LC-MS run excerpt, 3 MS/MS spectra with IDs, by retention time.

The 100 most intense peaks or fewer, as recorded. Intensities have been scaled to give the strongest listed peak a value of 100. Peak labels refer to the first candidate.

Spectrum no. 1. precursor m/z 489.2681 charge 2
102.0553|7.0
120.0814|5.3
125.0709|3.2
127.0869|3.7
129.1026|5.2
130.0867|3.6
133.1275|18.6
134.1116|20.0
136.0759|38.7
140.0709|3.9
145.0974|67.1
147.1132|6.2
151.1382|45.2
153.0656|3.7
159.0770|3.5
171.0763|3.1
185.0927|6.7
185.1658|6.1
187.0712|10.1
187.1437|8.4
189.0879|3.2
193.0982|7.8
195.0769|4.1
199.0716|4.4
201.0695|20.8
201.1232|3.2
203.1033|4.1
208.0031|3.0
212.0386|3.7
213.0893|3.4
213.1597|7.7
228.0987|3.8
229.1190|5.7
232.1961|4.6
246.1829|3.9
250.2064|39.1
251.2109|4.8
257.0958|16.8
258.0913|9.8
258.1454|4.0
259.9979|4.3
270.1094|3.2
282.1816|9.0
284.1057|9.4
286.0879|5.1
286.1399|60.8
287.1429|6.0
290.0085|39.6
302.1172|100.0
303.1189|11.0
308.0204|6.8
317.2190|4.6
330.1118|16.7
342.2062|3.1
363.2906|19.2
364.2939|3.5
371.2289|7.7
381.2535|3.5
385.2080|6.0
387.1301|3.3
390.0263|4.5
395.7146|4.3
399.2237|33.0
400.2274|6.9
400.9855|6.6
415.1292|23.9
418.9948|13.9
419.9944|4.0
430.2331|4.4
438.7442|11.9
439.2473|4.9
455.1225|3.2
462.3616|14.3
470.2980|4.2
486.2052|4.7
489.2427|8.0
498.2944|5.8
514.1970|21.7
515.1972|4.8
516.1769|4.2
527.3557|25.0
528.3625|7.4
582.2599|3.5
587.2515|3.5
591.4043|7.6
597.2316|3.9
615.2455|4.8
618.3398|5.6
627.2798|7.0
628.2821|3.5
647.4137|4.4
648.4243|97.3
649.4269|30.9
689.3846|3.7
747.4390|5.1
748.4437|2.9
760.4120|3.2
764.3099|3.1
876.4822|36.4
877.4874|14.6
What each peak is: 151.1382 (y1), 250.2064 (y2), 363.2906 (y3), 462.3616 (y4), 591.4043 (y5), 648.4243 (y6), 876.4822 (y7), 438.7442 (y7++), 330.1118 (b2), 387.1301 (b3), 516.1769 (b4), 615.2455 (b5), 133.1275 (y1-H2O), 134.1116 (y1-NH3), 232.1961 (y2-H2O), 430.2331 (y7-NH3++), 597.2316 (b5-H2O), 302.1172 (a2), 587.2515 (a5), 286.1399 (int. GEV), 399.2237 (int. GEVI), 415.1292 (int. C[+125.0477]GE), 514.1970 (int. C[+125.0477]GEV), 102.0553 (immonium E), 251.2109 (y2 isotope), 287.1429 (int. GEV isotope), 303.1189 (a2 isotope), 364.2939 (y3 isotope), 400.2274 (int. GEVI isotope), 439.2473 (y7++ isotope), 515.1972 (int. C[+125.0477]GEV isotope), 649.4269 (y6 isotope), 877.4874 (y7 isotope)
Ranked matches:
- TC[+125.0477]GEVIVK[+4.0251]	90%

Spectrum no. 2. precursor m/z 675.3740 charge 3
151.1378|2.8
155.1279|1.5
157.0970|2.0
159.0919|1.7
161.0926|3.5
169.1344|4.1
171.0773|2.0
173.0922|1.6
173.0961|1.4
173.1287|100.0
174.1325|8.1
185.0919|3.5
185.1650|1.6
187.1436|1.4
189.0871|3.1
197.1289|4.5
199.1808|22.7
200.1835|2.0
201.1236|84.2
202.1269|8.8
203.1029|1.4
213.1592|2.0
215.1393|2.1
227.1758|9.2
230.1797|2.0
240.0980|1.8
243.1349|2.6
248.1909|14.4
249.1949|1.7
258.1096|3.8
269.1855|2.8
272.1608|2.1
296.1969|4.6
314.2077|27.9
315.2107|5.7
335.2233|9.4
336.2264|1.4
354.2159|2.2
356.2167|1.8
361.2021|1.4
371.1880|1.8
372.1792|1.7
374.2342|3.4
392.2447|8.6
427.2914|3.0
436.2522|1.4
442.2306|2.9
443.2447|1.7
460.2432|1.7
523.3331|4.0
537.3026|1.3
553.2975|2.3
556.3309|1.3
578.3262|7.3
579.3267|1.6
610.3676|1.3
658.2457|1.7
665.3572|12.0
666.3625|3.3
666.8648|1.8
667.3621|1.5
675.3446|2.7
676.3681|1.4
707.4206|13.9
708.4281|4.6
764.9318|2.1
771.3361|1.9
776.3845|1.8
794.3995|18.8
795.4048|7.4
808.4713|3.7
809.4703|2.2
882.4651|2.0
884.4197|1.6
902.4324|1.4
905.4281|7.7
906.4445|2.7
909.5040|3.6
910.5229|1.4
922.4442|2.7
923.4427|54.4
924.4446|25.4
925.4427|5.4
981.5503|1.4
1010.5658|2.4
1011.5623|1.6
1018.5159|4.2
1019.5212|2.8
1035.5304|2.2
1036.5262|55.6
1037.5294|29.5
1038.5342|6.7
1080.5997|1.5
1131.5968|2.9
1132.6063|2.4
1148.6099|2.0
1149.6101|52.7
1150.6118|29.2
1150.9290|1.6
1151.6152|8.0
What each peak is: 155.1279 (y1), 523.3331 (y5), 610.3676 (y6), 707.4206 (y7), 354.2159 (y7++), 808.4713 (y8), 909.5040 (y9), 1010.5658 (y10), 189.0871 (b2), 460.2432 (b5), 171.0773 (b2-H2O), 258.1096 (b3-H2O), 371.1880 (b4-H2O), 442.2306 (b5-H2O), 161.0926 (a2), 708.4281 (y7 isotope), 809.4703 (y8 isotope), 1011.5623 (y10 isotope)
Ranked matches:
- TSSLAPVVGTTTTTPSPSAIK(+8.01)	90%
Modified residues: a heavy SILAC label on K21 | Formula: C81[13C]6H150N20[15N]2O32 | Matched intensity: 7% | Cleavages seen: 9 of 20 | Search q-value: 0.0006

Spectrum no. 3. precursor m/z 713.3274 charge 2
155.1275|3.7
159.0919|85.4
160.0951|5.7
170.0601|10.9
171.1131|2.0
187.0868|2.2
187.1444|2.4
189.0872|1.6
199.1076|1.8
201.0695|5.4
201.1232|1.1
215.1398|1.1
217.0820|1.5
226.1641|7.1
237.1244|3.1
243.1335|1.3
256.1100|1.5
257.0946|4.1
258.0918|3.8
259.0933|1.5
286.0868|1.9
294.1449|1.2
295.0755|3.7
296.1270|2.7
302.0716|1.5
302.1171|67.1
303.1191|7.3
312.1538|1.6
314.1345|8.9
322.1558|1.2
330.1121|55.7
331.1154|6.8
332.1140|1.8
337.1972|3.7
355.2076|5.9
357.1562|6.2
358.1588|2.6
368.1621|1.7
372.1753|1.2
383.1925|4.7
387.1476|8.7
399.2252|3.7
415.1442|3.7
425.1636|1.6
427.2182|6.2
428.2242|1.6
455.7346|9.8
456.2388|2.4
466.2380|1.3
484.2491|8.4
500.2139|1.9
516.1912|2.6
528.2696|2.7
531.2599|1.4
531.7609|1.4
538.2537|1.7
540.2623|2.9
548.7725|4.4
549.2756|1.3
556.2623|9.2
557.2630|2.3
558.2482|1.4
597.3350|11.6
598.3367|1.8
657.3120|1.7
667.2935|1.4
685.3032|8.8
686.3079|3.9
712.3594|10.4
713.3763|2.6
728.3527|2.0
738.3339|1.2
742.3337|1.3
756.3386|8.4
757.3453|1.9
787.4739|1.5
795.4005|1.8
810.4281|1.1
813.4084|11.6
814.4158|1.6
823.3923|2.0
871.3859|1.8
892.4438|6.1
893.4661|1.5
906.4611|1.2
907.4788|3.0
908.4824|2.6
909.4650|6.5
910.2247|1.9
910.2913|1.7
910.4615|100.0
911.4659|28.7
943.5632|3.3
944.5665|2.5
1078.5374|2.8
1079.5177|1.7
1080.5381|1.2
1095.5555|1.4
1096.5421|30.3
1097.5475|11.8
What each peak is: 155.1275 (y1), 226.1641 (y2), 355.2076 (y3), 484.2491 (y4), 597.3350 (y5), 813.4084 (y7), 910.4615 (y8), 455.7346 (y8++), 1096.5421 (y9), 548.7725 (y9++), 330.1121 (b2), 516.1912 (b3), 337.1972 (y3-H2O), 466.2380 (y4-H2O), 795.4005 (y7-H2O), 892.4438 (y8-H2O), 1078.5374 (y9-H2O), 1079.5177 (y9-NH3), 540.2623 (y9-NH3++), 302.1171 (a2), 171.1131 (int. PT-CO), 189.0872 (int. TD-CO), 199.1076 (int. PT), 215.1398 (int. LE-CO), 217.0820 (int. TD), 243.1335 (int. LE), 259.0933 (int. EE), 296.1270 (int. PTD-H2O), 314.1345 (int. PTD), 358.1588 (int. DLE), 372.1753 (int. LEE), 387.1476 (int. C[+125.0477]W-CO), 415.1442 (int. C[+125.0477]W), 427.2182 (int. PTDL), 500.2139 (int. WPTD), 556.2623 (int. PTDLE), 685.3032 (int. PTDLEE), 159.0919 (immonium W), 160.0951 (immonium W isotope), 303.1191 (a2 isotope), 331.1154 (b2 isotope), 428.2242 (int. PTDL isotope), 456.2388 (y8++ isotope), 549.2756 (y9++ isotope), 557.2630 (int. PTDLE isotope), 598.3367 (y5 isotope), 686.3079 (int. PTDLEE isotope), 814.4158 (y7 isotope), 911.4659 (y8 isotope), 1097.5475 (y9 isotope)
Ranked matches:
- TC[+125.0477]WPTDLEEAK[+8.0142]	90%

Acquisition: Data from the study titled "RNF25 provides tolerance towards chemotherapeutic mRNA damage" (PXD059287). The specimen is from Homo sapiens. SILAC HAP1 lysates (RIPA, 500 mM NaCl, sonication) pooled 1:1:1, acetone precipitated, trypsin digested; diGly antibody or TiO2 enrichment, SCX fractionation, StageTips; nanoLC C18 55 cm, DDA top15 HCD on Orbitrap. Experimental condition: strain: HAP1; material: cells; dose: 5 µM; time: 4 hours; extract: diGly (ubiquitin remnant) peptide enrichment. Protease: trypsin. The mass spectrometer used was Q Exactive Plus, with HCD as the fragmentation method.